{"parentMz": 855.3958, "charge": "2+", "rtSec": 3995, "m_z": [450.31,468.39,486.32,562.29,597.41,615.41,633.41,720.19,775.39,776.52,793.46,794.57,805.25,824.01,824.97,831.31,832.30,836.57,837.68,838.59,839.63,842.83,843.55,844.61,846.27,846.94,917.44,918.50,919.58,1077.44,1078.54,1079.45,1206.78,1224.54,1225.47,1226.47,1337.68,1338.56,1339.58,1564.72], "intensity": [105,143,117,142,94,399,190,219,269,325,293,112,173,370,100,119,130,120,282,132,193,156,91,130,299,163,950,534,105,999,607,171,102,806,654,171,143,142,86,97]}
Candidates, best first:
1. ASLTLFC(cam)PEEGD(cam)WK, 60%
Neutral mass: 1708.777 Da
Peak identities:
y4: 562.29
y7: 917.44
y8: 1077.44
y9: 1224.54
y10: 1337.68
y11(2+): 720.19
y12(2+): 776.52
b5: 486.32
b6: 633.41
b7: 793.46
y7-18(2+): 450.31
b5-18: 468.39
b6-18: 615.41
b7-18: 775.39
prec-18(2+): 846.27
b7+i: 794.57
y7+i: 918.50
y8+i: 1078.54
y9+i: 1225.47
y10+i: 1338.56

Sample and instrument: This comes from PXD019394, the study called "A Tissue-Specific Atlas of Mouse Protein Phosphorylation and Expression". Taxonomy: Mus musculus. The sample: run type: fraction series; material: brain; extract: whole proteome, in-gel tryptic digest; fraction: 1. The digesting enzyme was trypsin. How were the spectra acquired? On LTQ Orbitrap, using CID. Fragments were measured at unit resolution, so match them within 0.5 m/z.